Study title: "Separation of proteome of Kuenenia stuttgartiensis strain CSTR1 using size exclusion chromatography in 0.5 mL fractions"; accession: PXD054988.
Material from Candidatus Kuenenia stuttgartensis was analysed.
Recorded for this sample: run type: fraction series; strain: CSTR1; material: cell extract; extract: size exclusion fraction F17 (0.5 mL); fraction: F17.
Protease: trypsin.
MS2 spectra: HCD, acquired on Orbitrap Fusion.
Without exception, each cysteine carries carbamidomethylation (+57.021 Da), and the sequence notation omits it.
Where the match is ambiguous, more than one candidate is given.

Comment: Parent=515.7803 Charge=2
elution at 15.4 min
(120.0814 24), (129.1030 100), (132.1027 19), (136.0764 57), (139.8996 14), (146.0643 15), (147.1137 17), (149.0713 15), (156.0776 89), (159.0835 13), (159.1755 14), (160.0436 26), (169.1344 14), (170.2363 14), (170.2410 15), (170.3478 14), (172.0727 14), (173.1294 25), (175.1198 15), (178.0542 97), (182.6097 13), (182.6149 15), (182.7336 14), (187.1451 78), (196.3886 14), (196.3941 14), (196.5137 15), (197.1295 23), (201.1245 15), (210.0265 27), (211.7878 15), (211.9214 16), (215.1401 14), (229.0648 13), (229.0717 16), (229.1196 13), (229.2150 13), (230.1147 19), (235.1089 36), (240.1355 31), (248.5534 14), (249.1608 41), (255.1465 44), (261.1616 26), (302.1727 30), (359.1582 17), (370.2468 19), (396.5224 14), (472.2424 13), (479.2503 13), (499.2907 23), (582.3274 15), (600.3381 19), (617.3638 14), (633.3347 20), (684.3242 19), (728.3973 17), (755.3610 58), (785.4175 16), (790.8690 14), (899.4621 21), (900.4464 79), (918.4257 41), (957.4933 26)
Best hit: KQLETQGNL (0.90)
PTMs: none
Elemental formula: C43H75N13O16
Monoisotopic mass: 1029.5455 Da
Error: +0.6 ppm
Explained intensity: 12%
Backbone bonds with an ion: 6 of 8
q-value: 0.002
Neutral mass: 1029.546 Da
Cleavage: one end was not made by the enzyme
Fragment assignments:
| m/z | ion |
|---|---|
| 132.1027 | y1 |
| 229.1196 | y2-NH3 |
| 240.1355 | b2-NH3 |
| 370.2468 | b3 |
| 499.2907 | b4 |
| 582.3274 | b5-H2O |
| 600.3381 | b5 |
| 728.3973 | b6 |
| 785.4175 | b7 |
| 899.4621 | b8 |